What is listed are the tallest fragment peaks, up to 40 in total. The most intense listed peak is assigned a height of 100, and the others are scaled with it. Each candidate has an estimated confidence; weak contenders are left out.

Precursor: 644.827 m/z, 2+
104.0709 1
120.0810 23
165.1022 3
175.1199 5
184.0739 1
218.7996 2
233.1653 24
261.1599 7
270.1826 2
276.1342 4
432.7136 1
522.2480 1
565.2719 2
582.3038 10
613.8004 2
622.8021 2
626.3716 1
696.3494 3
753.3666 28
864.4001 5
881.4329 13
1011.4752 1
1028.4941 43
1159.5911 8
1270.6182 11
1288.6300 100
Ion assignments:
immonium F 120.08
y1 175.12
a2 233.17
b2 261.16
int(FQ) 276.13
y4-NH3 565.27
y4 582.30
y5 696.35
y6 753.37
y7-NH3 864.40
y7 881.43
y8-NH3 1011.48
y8 1028.49
Call: FIFQGNPYFR
ID confidence: 0.99
PTMs: none | Calculated mass: 1287.6400 Da | Intensity explained: 56% | Protein's organism: Homo sapiens

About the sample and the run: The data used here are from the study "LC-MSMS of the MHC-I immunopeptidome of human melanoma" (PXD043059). The sample is from Homo sapiens. Sample details: extract: MHC class I immunoprecipitated peptides. There was no protease digestion in this experiment. Instrument used: orbitrap.